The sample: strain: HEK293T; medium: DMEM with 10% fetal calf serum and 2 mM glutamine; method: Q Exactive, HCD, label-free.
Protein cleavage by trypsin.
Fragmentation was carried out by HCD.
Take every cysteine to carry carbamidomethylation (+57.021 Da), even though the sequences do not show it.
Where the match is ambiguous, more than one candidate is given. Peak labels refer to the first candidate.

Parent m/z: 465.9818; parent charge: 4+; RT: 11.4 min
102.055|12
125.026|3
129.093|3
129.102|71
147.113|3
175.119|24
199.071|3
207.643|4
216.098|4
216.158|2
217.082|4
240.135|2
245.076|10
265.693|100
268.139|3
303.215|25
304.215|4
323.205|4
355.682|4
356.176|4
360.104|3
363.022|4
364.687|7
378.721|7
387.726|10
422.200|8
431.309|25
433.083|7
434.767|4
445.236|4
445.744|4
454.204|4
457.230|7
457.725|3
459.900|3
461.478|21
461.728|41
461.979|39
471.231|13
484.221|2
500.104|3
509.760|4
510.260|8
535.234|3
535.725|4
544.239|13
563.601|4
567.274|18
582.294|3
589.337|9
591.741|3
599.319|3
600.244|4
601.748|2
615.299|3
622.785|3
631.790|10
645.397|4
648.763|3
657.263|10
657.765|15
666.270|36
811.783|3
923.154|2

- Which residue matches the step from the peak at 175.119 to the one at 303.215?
  The separation is 128.096, consistent with lysine (K) at residue mass 128.095.

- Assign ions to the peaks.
  102.055 [imm E], 175.119 [y1], 207.643 [y3-NH3^2+], 216.158 [y3^2+], 217.082 [internal-ED-CO], 245.076 [internal-ED], 265.693 [y4^2+], 268.139 [b2-NH3], 303.215 [y2], 323.205 [y5^2+], 355.682 [b6-H2O^2+], 356.176 [b6-NH3^2+], 360.104 [internal-DED], 364.687 [b6^2+], 378.721 [y6-H2O^2+], 387.726 [y6^2+], 422.200 [b7^2+], 431.309 [y3], 445.236 [y7^2+], 454.204 [b4-NH3], 461.478 [precursor-H2O^4+], 461.728 [precursor-NH3^4+], 461.979 [precursor-NH3^4+ iso1], 471.231 [b4], 509.760 [y8^2+], 535.234 [b9-H2O^2+], 535.725 [b9-NH3^2+], 544.239 [b9^2+], 567.274 [y9^2+], 582.294 [b5-NH3], 599.319 [b5], 600.244 [b10-NH3^2+], 622.785 [y10-H2O^2+], 631.790 [y10^2+], 645.397 [y5], 657.263 [b11-H2O^2+], 657.765 [b11-NH3^2+], 666.270 [b11^2+]

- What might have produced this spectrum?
  QRGEKEDEDEDVKKR (99%)

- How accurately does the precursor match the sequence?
  The m/z should be 465.9816 in theory, so the error is +0.4 ppm.

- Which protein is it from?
  A-kinase anchor protein 8 (AKAP8, O43823), residues 356 to 370.

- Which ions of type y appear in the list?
  y1, y2, y3, y4, y5, y6, y7, y8, y9 and y10.